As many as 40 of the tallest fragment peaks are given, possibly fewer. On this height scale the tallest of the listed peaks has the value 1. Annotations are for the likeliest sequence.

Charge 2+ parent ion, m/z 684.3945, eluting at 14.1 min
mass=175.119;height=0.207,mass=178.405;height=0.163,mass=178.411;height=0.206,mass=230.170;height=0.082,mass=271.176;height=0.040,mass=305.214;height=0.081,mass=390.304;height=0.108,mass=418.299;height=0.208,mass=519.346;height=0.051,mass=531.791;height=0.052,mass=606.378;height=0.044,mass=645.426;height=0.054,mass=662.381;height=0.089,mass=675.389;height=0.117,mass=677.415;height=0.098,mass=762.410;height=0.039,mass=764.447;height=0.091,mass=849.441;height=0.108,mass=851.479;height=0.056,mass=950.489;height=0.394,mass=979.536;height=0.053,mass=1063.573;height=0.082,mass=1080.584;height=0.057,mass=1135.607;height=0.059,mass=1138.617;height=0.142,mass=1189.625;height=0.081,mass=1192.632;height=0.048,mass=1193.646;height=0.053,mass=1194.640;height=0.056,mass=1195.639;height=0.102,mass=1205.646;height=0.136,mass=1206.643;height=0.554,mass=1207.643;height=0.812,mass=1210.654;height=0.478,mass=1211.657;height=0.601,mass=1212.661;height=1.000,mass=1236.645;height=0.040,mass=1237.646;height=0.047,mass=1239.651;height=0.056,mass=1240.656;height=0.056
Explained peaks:
  175.12 y1+ +R
  762.41 y7+
  849.44 y8+ +S
  950.49 y9+ +T
  418.30 b1+ +[TMTpro]-I
  519.35 b2+ +T
  606.38 b3+ +S
  677.42 b4+ +A
  764.45 b5+ +S
  851.48 b6+ +S
  979.54 b7+ +Q
  1080.58 b8+ +T
  271.18 y2-NH3+
  390.30 a1+
  675.39 parent-H2O++
  305.21 intact tag
Peptide candidates:
1. [TMTpro]-ITSASSQTLR, 99%
Modifications: a TMTpro tag on the N-terminus
Chemical formula: C51[13C]7H103N15[15N]2O20
Precursor error: +0.3 ppm
Cleavages seen: 9 of 9
Protein: Mitochondrial tRNA methylthiotransferase CDK5RAP1 (CDK5RAP1, Q96SZ6)
Protein positions: 576-585
Organism: Homo sapiens
Precursor neutral mass: 1366.774 Da

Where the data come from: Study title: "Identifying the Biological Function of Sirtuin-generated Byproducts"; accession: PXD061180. Sample origin: Homo sapiens. The sample: strain: HCT116; material: cell lysate; extract: soluble fraction after 48-58 °C heat gradient; multiplexed treatments: water control, O-acetyl-ADP-ribose, ADP-ribose, nicotinamide, NAD, AMP (1 mM each). The proteins had been digested by trypsin. The mass spectrometer used was Orbitrap Fusion Lumos, with HCD as the fragmentation method.